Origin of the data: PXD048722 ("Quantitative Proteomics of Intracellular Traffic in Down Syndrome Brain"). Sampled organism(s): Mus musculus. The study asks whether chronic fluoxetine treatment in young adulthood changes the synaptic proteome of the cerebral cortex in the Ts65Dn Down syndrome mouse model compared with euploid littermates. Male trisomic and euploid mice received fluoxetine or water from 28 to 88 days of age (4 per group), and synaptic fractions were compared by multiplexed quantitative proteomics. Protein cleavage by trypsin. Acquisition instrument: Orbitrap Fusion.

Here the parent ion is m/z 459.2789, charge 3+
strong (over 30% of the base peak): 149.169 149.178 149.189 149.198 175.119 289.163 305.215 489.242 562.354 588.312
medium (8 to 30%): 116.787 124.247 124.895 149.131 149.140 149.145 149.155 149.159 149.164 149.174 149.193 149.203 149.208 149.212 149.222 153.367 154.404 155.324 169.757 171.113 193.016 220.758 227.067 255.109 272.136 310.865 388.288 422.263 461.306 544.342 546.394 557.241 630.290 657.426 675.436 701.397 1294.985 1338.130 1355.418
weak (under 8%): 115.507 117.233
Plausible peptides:
1. EK(+304.21)LLVAENR | 0.99
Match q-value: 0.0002
Matched peaks:
175.119: y1
289.163: y2
489.242: y4
588.312: y5
701.397: y6
562.354: b2
675.436: b3
544.342: b7²⁺
272.136: y2-NH3
657.426: b3-H2O
305.215: whole tag